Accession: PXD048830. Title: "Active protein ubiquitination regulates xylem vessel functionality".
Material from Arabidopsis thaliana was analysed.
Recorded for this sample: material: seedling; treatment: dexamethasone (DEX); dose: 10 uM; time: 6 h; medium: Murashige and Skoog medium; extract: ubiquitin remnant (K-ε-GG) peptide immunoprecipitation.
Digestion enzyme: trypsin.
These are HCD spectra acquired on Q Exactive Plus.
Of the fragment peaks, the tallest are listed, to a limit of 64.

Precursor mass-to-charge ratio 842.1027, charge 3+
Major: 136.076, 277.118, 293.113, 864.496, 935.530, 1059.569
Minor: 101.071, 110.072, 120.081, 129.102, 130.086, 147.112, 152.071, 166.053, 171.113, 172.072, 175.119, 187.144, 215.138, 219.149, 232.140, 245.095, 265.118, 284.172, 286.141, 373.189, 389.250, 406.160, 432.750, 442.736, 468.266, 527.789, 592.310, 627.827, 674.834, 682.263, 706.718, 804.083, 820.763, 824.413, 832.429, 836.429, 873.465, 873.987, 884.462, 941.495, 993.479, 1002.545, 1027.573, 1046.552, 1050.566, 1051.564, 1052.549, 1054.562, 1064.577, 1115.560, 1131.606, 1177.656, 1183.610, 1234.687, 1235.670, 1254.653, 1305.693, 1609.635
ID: (ac)-MAYEPMKPTKAGLEAPLEQIHK [probable, 90%]
Modifications: acetylation on the N-terminus; Elemental formula: C113H182N28O33S2; Monoisotopic mass: 2523.2866 Da; Explained intensity: 48%; Backbone bonds with an ion: 8 of 21; Species: Arabidopsis thaliana; Observed mass: 2523.286 Da; Residues the ladder does not order: M1-A2, Y3-A11, P16-I20
Interpreted peaks: immonium Q 101.071, immonium H 110.072, y1-H2O 129.102, y1-NH3 130.086, immonium Y 136.076, y1 147.112, internal GL 171.113, b2 245.095, internal YE-CO 265.118, y2 284.172, internal YE 293.113, y7(2+) 432.750, y8(2+) 468.266, prec-NH3(3+) 836.429, y7 864.496, y8 935.530, y9-H2O 1046.552, y19-NH3(2+) 1050.566, y9 1064.577, y20-H2O(2+) 1131.606, y10 1177.656, y11 1234.687